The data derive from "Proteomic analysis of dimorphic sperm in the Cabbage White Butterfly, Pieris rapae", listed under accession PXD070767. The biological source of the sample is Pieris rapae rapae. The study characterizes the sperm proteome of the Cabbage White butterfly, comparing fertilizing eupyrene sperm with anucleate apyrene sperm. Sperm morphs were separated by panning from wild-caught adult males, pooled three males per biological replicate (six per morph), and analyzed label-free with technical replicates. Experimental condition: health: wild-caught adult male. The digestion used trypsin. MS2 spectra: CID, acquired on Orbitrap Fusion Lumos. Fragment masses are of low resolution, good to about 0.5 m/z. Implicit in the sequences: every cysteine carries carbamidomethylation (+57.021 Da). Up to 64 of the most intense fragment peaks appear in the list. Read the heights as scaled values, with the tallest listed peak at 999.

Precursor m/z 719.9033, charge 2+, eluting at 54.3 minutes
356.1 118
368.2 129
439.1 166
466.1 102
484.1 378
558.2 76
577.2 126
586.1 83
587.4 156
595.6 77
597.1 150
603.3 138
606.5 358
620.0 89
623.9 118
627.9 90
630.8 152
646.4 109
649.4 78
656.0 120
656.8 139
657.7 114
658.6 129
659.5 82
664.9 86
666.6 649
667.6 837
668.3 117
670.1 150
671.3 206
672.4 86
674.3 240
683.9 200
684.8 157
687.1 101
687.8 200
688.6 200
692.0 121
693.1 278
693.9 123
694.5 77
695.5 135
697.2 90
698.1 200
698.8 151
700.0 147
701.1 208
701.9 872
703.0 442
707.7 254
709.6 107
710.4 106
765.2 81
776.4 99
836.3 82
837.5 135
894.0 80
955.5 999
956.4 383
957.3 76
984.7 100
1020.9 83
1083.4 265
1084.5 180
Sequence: AGVQGAPALAASAQVK, probable, 90%
Molecular formula: C62H107N19O20
Calculated monoisotopic mass: 1437.7940 Da
Precursor error: -1.3 ppm
Cleavages seen: 6 of 15
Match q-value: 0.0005
Precursor neutral mass: 1437.792 Da
Order not shown by the fragments: A1-G2, G5-A6, P7-L9, A11-K16
Fragment ions: 955.5 -> y10 | 956.4 -> y10 isotope | 484.1 -> b6 | 606.5 -> y13++ | 1083.4 -> y12 | 674.3 -> y7 | 1084.5 -> y12 isotope | 603.3 -> y6 | 656.0 -> y14++ | 356.1 -> b4 | 466.1 -> b6-H2O | 836.3 -> b10 | 765.2 -> b9